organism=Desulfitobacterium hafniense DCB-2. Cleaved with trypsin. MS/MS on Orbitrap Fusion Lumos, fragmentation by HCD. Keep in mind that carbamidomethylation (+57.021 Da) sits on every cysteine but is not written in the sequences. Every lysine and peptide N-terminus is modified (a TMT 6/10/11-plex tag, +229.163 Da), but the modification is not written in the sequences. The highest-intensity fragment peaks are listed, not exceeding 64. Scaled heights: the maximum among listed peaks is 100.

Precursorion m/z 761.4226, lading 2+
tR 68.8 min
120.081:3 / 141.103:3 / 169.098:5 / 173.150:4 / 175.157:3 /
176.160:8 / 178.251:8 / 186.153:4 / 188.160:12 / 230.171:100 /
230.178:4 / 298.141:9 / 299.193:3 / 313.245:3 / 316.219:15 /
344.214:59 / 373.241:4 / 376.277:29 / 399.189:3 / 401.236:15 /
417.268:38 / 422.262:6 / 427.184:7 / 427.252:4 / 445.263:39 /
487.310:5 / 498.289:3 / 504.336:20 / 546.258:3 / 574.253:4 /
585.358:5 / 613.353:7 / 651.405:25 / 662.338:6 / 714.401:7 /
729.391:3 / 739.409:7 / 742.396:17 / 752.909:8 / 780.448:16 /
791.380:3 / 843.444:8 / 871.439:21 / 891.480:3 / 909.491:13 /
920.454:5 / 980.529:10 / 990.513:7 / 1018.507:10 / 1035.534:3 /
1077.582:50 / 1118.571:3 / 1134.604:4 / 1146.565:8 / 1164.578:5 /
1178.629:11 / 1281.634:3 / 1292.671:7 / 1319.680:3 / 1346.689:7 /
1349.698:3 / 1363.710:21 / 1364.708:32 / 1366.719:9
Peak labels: 120.081 imm(F) | 141.103 int PA-CO | 169.098 int PA | 230.171 whole tag | 298.141 int PAE | 316.219 a1 | 344.214 b1 | 376.277 y1 | 399.189 int TPAE | 417.268 a2 | 427.184 int PAEE | 427.252 b2-H2O | 445.263 b2 | 487.310 y2-NH3 | 504.336 y2 | 574.253 int PAEEF | 585.358 a4 | 613.353 b4 | 651.405 y3 | 714.401 a5 | 742.396 b5 | 752.909 precursor-NH3²⁺ | 780.448 y4 | 843.444 a6 | 871.439 b6 | 891.480 y5-H2O | 909.491 y5 | 980.529 y6 | 990.513 a7 | 1018.507 b7 | 1077.582 y7 | 1118.571 a8 | 1146.565 b8 | 1178.629 y8
Rank 1: NTPAEEFQK, 99%
Elemental formula: C62[13C]8H110N14[15N]2O21
Theoretical neutral mass: 1520.8241 Da
Mass error: +4.3 ppm
Explained intensity: 74%
Protein: Diaminopimelate decarboxylase (lysA, B8G0D4)
Protein positions: 101-109
Species: Desulfitobacterium hafniense
Order not shown by the fragments: none